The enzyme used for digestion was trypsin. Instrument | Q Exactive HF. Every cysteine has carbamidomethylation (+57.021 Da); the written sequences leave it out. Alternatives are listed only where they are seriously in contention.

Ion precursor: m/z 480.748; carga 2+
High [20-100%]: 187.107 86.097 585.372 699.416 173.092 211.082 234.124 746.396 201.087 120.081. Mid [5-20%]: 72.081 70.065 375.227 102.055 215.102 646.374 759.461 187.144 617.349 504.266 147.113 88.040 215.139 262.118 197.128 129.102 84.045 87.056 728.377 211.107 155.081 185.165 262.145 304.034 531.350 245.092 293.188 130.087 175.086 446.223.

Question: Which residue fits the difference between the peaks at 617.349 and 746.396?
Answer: A residue mass of 129.043, that of glutamate (E), matches the observed gap of 129.047.

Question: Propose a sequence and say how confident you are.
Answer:
#1 DVEIELDK [very high]

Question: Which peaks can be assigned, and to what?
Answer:
* 72.08 = imm V
* 84.05 = imm E-H2O
* 86.10 = imm L/I
* 88.04 = a(1)
* 102.06 = imm E
* 129.10 = y(1)-H2O
* 130.09 = y(1)-NH3
* 147.11 = y(1)
* 187.11 = a(2)
* 215.10 = b(2)
* 375.23 = y(3)
* 504.27 = y(4)
* 617.35 = y(5)
* 728.38 = y(6)-H2O
* 746.40 = y(6)